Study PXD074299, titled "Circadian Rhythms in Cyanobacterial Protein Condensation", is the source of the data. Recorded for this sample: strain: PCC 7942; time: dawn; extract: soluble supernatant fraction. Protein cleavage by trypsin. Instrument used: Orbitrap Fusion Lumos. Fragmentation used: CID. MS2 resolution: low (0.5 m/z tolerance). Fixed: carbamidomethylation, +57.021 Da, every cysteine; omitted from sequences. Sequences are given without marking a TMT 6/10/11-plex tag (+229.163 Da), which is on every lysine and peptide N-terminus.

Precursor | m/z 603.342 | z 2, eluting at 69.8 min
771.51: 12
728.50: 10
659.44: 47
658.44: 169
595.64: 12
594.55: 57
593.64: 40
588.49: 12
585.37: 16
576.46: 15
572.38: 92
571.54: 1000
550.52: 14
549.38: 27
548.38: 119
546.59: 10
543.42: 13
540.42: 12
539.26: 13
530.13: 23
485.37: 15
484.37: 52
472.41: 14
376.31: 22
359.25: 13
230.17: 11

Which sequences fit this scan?
EIADIM[+15.9949]LR (almost certain)

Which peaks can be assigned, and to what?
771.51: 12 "b5"
728.50: 10 "?"
659.44: 47 "b4 iso1"
658.44: 169 "b4"
595.64: 12 "?"
594.55: 57 "parent-H2O^2"
593.64: 40 "?"
588.49: 12 "?"
585.37: 16 "?"
576.46: 15 "?"
572.38: 92 "?"
571.54: 1000 "?"
550.52: 14 "?"
549.38: 27 "y4 iso1"
548.38: 119 "y4"
546.59: 10 "?"
543.42: 13 "?"
540.42: 12 "?"
539.26: 13 "?"
530.13: 23 "?"
485.37: 15 "?"
484.37: 52 "?"
472.41: 14 "?"
376.31: 22 "?"
359.25: 13 "?"
230.17: 11 "?"

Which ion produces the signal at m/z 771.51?
m/z 771.51 = b5; the first 5 residues (EIADI), charge 1+.